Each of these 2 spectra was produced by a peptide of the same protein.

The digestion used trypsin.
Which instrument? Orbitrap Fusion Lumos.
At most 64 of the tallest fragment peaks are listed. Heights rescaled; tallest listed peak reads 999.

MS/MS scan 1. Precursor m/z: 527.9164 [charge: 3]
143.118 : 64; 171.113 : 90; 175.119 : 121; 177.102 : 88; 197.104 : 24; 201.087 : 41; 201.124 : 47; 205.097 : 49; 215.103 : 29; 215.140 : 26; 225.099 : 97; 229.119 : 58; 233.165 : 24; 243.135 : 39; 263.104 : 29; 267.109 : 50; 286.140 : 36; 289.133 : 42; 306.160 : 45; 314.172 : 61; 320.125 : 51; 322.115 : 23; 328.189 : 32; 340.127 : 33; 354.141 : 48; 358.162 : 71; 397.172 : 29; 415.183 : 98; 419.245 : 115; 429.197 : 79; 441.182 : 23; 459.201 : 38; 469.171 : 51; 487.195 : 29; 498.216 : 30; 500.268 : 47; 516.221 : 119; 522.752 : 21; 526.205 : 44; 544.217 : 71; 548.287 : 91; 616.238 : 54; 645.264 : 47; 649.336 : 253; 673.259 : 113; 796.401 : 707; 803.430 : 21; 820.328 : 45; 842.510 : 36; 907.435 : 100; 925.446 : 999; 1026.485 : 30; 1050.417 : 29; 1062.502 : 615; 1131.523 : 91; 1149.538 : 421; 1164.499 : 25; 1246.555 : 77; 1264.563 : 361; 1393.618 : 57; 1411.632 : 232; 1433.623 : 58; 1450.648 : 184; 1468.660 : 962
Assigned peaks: y(1)+ +R = 175.12, y(2)+ +M = 306.16, y(3)+ +L = 419.25, y(4)+ +E = 548.29, y(5)+ +T = 649.34, y(6)+ +F = 796.40, y(7)+ +E = 925.45, y(8)+ +H = 1062.50, y(9)+ +S = 1149.54, y(10)+ +D = 1264.56, y(11)+ +F = 1411.63, y(12)+ +G = 1468.66, b(2)+ +LG = 171.11, y(2)-NH3+ = 289.13, y(7)-H2O+ = 907.44, y(8)-H2O++ = 522.75, y(9)-H2O+ = 1131.52, y(10)-H2O+ = 1246.56, y(11)-H2O+ = 1393.62, y(12)-H2O+ = 1450.65, a(2)+ = 143.12, internal GF-CO = 177.10, internal SH-CO = 197.10, internal GF = 205.10, internal EL-CO = 215.14, internal SH = 225.10, internal EL = 243.14, internal FD = 263.10, internal HE = 267.11, internal GFD = 320.13, internal DSH-H2O = 322.12, internal DSH = 340.13, internal SHE = 354.14, internal DSHE = 469.17, internal FDSH = 487.20
Leading candidate: LGFDSHEFTELMR
Confidence: 0.99

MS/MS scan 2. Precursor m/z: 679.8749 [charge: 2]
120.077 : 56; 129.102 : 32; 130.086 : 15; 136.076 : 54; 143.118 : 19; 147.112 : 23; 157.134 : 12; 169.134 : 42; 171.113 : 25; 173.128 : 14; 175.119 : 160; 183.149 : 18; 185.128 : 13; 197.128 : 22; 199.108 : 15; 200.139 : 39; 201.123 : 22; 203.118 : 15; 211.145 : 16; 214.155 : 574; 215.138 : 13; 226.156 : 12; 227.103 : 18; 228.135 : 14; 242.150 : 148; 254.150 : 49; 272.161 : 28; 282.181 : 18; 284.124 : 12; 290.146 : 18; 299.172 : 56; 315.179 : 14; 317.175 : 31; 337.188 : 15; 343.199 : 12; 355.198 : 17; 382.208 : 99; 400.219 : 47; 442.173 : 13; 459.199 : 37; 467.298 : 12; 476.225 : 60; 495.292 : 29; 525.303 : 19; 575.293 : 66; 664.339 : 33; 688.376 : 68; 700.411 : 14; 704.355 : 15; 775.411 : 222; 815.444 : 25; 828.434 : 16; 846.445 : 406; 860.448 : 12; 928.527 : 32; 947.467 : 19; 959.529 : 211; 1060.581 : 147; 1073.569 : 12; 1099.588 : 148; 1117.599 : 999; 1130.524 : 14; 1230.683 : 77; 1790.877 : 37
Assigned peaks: y(1)+ +R = 175.12, y(2)+ +D = 290.15, y(3)+ +W = 476.23, y(4)+ +V = 575.29, y(5)+ +L = 688.38, y(6)+ +S = 775.41, y(7)+ +A = 846.45, y(8)+ +L = 959.53, y(9)+ +T = 1060.58, y(10)+ +G = 1117.60, y(11)+ +L = 1230.68, b(2)+ +(cam)-AL = 242.15, b(3)+ +G = 299.17, b(4)+ +T = 400.22, y(3)-NH3+ = 459.20, y(7)-H2O+ = 828.43, y(10)-H2O+ = 1099.59, b(4)-H2O+ = 382.21, b(5)-H2O+ = 495.29, a(2)+ = 214.16, internal LG-CO = 143.12, internal LA-CO = 157.13, internal LG = 171.11, internal SL-CO = 173.13, internal LA = 185.13, internal TL-H2O = 197.13, internal SL = 201.12, internal TL = 215.14, internal LGT-H2O = 254.15, internal LGT = 272.16, internal GTLA = 343.20
Leading candidate: (cam)-ALGTLASLVWDR
Confidence: 0.85

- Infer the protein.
  Citrate synthase (g.23397, A0A1B6FW63, Cuerna arida).

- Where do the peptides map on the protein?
  LGFDSHEFTELMR (246-258), ALGTLASLVWDR (431-442).

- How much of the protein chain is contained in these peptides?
  Covered: 25 of 466 residues = 5%.